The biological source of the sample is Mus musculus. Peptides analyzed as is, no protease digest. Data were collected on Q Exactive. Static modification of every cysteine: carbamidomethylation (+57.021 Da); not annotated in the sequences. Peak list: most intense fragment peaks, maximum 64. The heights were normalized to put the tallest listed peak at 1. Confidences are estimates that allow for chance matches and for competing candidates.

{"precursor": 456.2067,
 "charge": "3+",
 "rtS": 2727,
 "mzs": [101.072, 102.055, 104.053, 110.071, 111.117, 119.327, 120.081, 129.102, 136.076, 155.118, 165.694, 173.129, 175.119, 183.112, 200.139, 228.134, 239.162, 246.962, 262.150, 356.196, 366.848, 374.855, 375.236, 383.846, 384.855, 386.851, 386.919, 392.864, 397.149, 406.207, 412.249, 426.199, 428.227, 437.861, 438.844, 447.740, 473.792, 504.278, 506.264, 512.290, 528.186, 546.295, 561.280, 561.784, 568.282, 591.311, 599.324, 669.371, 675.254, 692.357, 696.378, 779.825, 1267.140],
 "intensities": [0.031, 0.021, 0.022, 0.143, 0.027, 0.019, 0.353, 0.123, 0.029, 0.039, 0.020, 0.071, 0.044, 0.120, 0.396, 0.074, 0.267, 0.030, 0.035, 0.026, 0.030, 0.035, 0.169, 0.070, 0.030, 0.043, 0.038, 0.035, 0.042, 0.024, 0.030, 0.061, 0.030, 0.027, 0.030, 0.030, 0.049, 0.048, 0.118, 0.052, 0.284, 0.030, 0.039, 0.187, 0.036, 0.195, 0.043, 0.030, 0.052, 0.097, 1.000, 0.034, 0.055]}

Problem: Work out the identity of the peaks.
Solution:
y1	175.119
y2	262.150
y3	375.236
y4	504.278
y5	591.311
y6	692.357
b4	397.149
b5	528.186
b6	675.254
imm(E)	102.055
imm(M)	104.053
imm(H)	110.071
imm(F)	120.081

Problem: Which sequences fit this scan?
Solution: HSDGMFTSELSR, 99%